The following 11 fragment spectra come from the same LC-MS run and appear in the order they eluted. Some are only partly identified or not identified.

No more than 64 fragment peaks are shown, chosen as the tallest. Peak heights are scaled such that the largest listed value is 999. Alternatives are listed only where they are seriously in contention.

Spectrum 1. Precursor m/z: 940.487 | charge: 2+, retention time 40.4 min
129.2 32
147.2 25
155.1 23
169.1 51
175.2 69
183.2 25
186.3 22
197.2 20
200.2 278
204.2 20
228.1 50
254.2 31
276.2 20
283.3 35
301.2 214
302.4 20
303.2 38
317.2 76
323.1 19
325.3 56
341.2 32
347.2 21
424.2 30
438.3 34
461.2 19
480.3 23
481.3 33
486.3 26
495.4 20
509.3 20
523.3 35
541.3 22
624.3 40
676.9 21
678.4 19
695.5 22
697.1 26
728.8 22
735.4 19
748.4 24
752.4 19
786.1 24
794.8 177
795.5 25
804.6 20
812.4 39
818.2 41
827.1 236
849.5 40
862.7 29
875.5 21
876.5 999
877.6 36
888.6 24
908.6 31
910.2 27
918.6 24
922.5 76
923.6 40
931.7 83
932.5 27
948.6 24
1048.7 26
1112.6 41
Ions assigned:
| m/z | ion |
|---|---|
| 147.2 | y(1) +K |
| 204.2 | y(2) +G |
| 301.2 | y(3) +P |
| 486.3 | y(4) +K(cam) |
| 1112.6 | y(9) |
| 827.1 | y(15)^2+ |
| 228.1 | b(2) +NI |
| 325.3 | b(3) +P |
| 481.3 | b(5) +VG |
| 129.2 | y(1)-H2O |
| 186.3 | y(2)-H2O |
| 283.3 | y(3)-H2O |
| 200.2 | a(2) |
| 931.7 | precursor-H2O^2+ |
Peptide call: NIPVGSTVHNVEM(ox)K(cam)PGK (confidence 65%); else NIPVGSTVH(cam)NVEM(ox)KPGK (confidence 10%)
The site of the modification is ambiguous.

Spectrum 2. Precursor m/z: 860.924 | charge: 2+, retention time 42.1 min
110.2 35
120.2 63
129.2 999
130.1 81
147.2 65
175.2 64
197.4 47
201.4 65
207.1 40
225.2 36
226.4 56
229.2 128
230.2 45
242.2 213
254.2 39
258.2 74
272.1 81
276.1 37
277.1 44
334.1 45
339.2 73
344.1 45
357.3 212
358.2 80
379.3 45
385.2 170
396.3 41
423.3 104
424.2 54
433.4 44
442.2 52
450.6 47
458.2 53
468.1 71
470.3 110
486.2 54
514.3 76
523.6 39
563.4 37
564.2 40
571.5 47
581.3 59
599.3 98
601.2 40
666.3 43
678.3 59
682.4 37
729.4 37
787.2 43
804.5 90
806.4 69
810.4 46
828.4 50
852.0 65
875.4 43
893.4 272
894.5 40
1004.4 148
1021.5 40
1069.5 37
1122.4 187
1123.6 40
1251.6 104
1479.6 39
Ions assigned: nothing assigned
Peptide call: no peptide assigned

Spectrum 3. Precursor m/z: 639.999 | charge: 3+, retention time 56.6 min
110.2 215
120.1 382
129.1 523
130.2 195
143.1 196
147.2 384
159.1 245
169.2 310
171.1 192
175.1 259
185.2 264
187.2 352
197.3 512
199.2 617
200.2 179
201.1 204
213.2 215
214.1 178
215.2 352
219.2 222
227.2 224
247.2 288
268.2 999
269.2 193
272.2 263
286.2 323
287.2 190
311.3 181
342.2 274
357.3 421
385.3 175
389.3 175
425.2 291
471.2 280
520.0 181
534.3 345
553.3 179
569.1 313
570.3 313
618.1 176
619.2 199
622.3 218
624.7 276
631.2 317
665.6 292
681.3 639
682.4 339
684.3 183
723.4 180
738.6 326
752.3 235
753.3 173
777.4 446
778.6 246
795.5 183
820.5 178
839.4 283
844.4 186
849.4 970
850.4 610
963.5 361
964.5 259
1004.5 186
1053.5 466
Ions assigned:
| m/z | ion |
|---|---|
| 175.1 | y(1) +R |
| 534.3 | y(5) |
| 681.3 | y(6) +F |
| 752.3 | y(7) +A |
| 849.4 | y(8) +P |
| 425.2 | y(8)^2+ |
| 963.5 | y(9) +N |
| 624.7 | y(12)^2+ +ANV |
| 215.2 | b(2) +LT |
| 286.2 | b(3) +A |
| 385.3 | b(4) +V |
| 723.4 | b(8)-H2O |
| 187.2 | a(2) |
| 120.1 | Imm-F |
| 682.4 | y(6) 13C |
| 850.4 | y(8) 13C |
| 964.5 | y(9) 13C |
Peptide call: LTAVPTSANVNPAFSNASR picked at isotope +1 (confidence 98%)
Matched intensity: 33%

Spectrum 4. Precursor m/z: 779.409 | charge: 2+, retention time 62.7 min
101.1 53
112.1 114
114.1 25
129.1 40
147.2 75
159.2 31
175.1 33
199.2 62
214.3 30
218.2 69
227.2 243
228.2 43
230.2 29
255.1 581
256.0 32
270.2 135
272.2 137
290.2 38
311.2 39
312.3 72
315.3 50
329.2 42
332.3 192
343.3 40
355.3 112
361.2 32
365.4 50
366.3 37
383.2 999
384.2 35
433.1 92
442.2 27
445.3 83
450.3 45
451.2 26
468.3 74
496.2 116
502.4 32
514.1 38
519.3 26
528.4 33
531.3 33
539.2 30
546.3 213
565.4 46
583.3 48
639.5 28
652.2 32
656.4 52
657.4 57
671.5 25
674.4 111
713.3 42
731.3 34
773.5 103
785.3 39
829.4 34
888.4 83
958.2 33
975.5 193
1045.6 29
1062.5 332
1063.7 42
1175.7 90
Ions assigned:
| m/z | ion |
|---|---|
| 147.2 | y(1) +K |
| 218.2 | y(2) +A |
| 332.3 | y(3) +N |
| 445.3 | y(4) +L |
| 546.3 | y(5) +T |
| 674.4 | y(6) +Q |
| 773.5 | y(7) +V |
| 888.4 | y(8) +D |
| 975.5 | y(9) +S |
| 1062.5 | y(10) +S |
| 1175.7 | y(11) +L |
| 255.1 | b(2) +(+26)-ID |
| 383.2 | b(3) +Q |
| 496.2 | b(4) +L |
| 583.3 | b(5) +S |
| 785.3 | b(7) +SD |
| 129.1 | y(1)-H2O |
| 528.4 | y(5)-H2O |
| 656.4 | y(6)-H2O |
| 657.4 | y(6)-NH3 |
| 1045.6 | y(10)-NH3 |
| 565.4 | b(5)-H2O |
| 112.1 | a(1) |
| 227.2 | a(2) |
| 355.3 | a(3) |
| 468.3 | a(4) |
| 384.2 | b(3) 13C |
| 1063.7 | y(10) 13C |
Peptide call: (+26)-IDQLSSDVQTLNAK (confidence 80%)

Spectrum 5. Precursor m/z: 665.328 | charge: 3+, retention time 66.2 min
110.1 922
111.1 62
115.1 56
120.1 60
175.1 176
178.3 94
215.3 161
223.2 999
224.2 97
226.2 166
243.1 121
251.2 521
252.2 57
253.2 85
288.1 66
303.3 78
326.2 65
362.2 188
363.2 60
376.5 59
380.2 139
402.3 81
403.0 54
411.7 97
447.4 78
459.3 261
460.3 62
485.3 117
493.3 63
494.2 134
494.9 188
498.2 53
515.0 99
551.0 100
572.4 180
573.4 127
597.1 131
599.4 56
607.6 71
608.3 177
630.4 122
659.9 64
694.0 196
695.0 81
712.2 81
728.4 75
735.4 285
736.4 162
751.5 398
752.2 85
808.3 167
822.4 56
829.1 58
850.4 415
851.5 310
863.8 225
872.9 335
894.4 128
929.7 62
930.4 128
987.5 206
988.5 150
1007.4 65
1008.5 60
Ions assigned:
| m/z | ion |
|---|---|
| 175.1 | y(1) +R |
| 303.3 | y(2) +Q |
| 402.3 | y(3) +V |
| 459.3 | y(4) +G |
| 572.4 | y(5) +L |
| 735.4 | y(6) +Y |
| 850.4 | y(7) +D |
| 987.5 | y(8) +H |
| 494.2 | y(8)^2+ |
| 551.0 | y(9)^2+ +L |
| 694.0 | y(12)^2+ +GDN |
| 751.5 | y(13)^2+ +N(deam) |
| 808.3 | y(14)^2+ +I |
| 251.2 | b(2) +HI |
| 380.2 | b(3) +E |
| 493.3 | b(4) +I |
| 894.4 | b(8) |
| 1007.4 | b(9) +L |
| 630.4 | b(11)^2+ +HD |
| 712.2 | b(12)^2+ +Y |
| 485.3 | y(8)-H2O^2+ |
| 362.2 | b(3)-H2O |
| 223.2 | a(2) |
| 608.3 | b(5) or y(10)^2+ |
| 110.1 | Imm-H |
| 363.2 | b(3)-H2O 13C |
| 460.3 | y(4) 13C |
| 736.4 | y(6) 13C |
| 988.5 | y(8) 13C |
Peptide call: HIEIN(deam)GDNLHDYLGVQR (confidence 80%); else HIEINGDN(deam)LHDYLGVQR (confidence 15%)
The site of the modification is ambiguous.

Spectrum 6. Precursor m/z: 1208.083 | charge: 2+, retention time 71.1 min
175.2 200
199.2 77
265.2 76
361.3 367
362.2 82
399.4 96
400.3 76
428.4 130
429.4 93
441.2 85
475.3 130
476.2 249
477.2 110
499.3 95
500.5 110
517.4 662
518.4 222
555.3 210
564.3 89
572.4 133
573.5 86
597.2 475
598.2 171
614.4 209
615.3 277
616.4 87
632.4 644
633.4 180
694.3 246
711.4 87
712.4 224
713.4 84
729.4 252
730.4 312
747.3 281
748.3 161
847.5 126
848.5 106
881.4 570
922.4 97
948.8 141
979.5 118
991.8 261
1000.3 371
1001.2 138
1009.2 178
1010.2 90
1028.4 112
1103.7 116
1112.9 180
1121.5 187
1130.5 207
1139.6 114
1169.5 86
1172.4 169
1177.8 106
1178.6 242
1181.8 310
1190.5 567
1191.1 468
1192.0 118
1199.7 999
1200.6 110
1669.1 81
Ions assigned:
| m/z | ion |
|---|---|
| 175.2 | y(1) +R |
| 361.3 | y(2) +W |
| 517.4 | y(3) +R |
| 632.4 | y(4) +D |
| 747.3 | y(5) +D |
| 1009.2 | y(15)^2+ |
| 399.4 | b(4) |
| 555.3 | b(5) +R |
| 847.5 | b(7) +YE |
| 1139.6 | b(9) +YE |
| 499.3 | y(3)-H2O |
| 614.4 | y(4)-H2O |
| 615.3 | y(4)-NH3 |
| 729.4 | y(5)-H2O |
| 730.4 | y(5)-NH3 |
| 199.2 | a(2) |
| 362.2 | y(2) 13C |
| 518.4 | y(3) 13C |
| 616.4 | y(4)-NH3 13C |
| 633.4 | y(4) 13C |
| 748.3 | y(5) 13C |
Peptide call: LLGDRYEYEVITTN(deam)DDRWR (confidence 95%)
Matched intensity: 36%
From protein: Putative major capsid protein (SPN3US_0075, G5DEG8)
Protein's organism: Salmonella phage

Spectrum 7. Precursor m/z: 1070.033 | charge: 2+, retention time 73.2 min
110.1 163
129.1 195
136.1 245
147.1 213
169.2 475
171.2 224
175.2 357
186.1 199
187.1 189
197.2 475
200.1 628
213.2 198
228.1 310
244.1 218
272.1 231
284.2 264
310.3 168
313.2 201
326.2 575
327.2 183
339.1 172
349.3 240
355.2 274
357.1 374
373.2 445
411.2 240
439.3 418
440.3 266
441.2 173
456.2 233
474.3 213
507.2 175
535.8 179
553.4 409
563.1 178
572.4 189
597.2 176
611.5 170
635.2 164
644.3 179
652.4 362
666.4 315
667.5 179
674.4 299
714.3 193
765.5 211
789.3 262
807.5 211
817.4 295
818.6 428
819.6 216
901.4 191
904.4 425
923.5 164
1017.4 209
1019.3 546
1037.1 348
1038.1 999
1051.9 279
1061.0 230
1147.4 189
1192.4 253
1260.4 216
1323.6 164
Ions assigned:
| m/z | ion |
|---|---|
| 175.2 | y(1) +R |
| 373.2 | y(3) +PT |
| 474.3 | y(4) +T |
| 674.4 | y(6) +EA |
| 789.3 | y(7) +D |
| 904.4 | y(8) +D |
| 1019.3 | y(9) +N(deam) |
| 1147.4 | y(10) +Q |
| 1260.4 | y(11) +L |
| 228.1 | b(2) +NI |
| 553.4 | b(5) +PVE |
| 666.4 | b(6) +L |
| 355.2 | y(3)-H2O |
| 456.2 | y(4)-H2O |
| 200.1 | a(2) |
| 1061.0 | precursor-H2O^2+ |
| 667.5 | b(6) 13C |
Peptide call: NIPVELNVLQN(deam)DDEATPTR (confidence 98%)
Matched intensity: 31%

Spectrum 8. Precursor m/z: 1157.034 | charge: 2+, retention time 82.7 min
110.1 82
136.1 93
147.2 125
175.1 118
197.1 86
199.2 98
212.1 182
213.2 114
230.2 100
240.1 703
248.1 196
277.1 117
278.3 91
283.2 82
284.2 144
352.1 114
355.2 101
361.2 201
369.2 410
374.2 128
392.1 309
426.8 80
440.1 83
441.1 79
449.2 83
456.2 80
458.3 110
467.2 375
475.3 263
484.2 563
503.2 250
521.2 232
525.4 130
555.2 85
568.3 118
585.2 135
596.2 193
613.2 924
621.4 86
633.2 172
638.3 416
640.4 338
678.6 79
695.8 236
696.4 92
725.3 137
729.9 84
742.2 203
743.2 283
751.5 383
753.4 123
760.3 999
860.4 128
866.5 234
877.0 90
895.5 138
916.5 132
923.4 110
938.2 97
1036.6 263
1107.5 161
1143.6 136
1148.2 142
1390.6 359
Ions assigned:
| m/z | ion |
|---|---|
| 147.2 | y(1) +K |
| 248.1 | y(2) +T |
| 361.2 | y(3) +L |
| 475.3 | y(4) +N |
| 638.3 | y(5) +Y |
| 751.5 | y(6) +I |
| 866.5 | y(7) +D |
| 1036.6 | y(9) +GI |
| 1107.5 | y(10) +A |
| 1390.6 | y(13) +PGE |
| 695.8 | y(13)^2+ |
| 240.1 | b(2) +(+26)-VN |
| 369.2 | b(3) +E |
| 484.2 | b(4) +D |
| 613.2 | b(5) +E |
| 760.3 | b(6) +M(ox) |
| 923.4 | b(7) +Y |
| 230.2 | y(2)-H2O |
| 458.3 | y(4)-NH3 |
| 352.1 | b(3)-NH3 |
| 467.2 | b(4)-NH3 |
| 596.2 | b(5)-NH3 |
| 742.2 | b(6)-H2O |
| 743.2 | b(6)-NH3 |
| 212.1 | a(2) |
| 456.2 | a(4) |
| 585.2 | a(5) |
| 1148.2 | precursor-H2O^2+ |
| 136.1 | Imm-Y |
Peptide call: (+26)-VNEDEM(ox)YPGEAGIDIYNLTK (confidence 90%)
Matched intensity: 66%

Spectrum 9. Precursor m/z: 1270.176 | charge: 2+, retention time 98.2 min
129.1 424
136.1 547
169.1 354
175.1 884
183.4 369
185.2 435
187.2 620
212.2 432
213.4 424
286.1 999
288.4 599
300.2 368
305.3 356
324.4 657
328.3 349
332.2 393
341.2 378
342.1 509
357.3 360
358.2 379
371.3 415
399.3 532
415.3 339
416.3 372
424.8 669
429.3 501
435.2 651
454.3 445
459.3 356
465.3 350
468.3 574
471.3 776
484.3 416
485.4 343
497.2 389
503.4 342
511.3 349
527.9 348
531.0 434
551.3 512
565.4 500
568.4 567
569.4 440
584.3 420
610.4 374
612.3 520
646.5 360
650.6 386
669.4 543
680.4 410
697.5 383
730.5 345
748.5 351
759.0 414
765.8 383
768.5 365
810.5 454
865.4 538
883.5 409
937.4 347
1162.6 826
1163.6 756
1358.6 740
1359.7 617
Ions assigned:
| m/z | ion |
|---|---|
| 175.1 | y(1) +R |
| 565.4 | y(4) +YQV |
| 1162.6 | y(9) |
| 1358.6 | y(11) +PV |
| 187.2 | b(2) +GE |
| 286.1 | b(3) +V |
| 399.3 | b(4) +L |
| 697.5 | b(7) +INA |
| 937.4 | b(9)-NH3 |
| 136.1 | Imm-Y |
| 1163.6 | y(9) 13C |
| 1359.7 | y(11) 13C |
Peptide call: GEVLINAEQIIPVPELEEYQVR picked at isotope +1 (confidence 85%)
Matched intensity: 25%

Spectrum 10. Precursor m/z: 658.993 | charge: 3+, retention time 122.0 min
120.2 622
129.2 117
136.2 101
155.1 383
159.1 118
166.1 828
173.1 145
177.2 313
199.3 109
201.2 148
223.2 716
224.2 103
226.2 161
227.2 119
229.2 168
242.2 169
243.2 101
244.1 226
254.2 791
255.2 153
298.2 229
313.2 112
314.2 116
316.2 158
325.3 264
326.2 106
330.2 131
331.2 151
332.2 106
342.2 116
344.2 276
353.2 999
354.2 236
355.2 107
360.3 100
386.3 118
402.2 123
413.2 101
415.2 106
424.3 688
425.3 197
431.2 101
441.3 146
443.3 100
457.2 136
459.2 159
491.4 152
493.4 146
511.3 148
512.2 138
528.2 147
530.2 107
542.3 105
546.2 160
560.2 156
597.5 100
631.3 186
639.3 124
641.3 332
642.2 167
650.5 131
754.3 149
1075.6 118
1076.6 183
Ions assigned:
| m/z | ion |
|---|---|
| 166.1 | y(1) +F |
| 223.2 | y(2) +G |
| 155.1 | b(2) +(+26)-AG |
| 254.2 | b(3) +V |
| 353.2 | b(4) +V |
| 177.2 | b(4)^2+ |
| 424.3 | b(5) +A |
| 511.3 | b(6) +S |
| 639.3 | b(7) +Q |
| 754.3 | b(8) +D |
| 491.4 | b(10)^2+ +QV |
| 1075.6 | y(10)-H2O |
| 597.5 | b(12)-H2O^2+ |
| 226.2 | a(3) |
| 325.3 | a(4) |
| 120.2 | Imm-F |
| 354.2 | b(4) 13C |
| 425.3 | b(5) 13C |
Peptide call: (+26)-AGVVASQDQVDDLLDSLGF (confidence 90%)
Matched intensity: 52%

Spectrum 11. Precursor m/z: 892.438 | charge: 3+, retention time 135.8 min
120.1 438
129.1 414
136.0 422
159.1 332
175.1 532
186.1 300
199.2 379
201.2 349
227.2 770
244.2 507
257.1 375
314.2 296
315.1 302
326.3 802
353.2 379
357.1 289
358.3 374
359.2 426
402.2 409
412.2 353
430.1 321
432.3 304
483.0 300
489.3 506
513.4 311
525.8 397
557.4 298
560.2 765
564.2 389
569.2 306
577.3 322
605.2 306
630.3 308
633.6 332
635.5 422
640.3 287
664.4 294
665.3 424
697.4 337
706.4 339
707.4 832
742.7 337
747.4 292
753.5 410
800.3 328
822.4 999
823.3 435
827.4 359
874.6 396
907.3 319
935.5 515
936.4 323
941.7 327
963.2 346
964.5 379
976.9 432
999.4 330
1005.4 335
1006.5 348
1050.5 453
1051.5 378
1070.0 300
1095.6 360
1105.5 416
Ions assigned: nothing assigned
Peptide call: unidentified

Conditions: This one is from Salmonella phage SPN3US. Sample conditions: material: cells; medium: M9CA medium with glucose. Enzyme used for proteolysis: trypsin. Measured on Orbitrap Fusion Lumos. Low-resolution MS/MS; allow 0.5 m/z on fragment masses.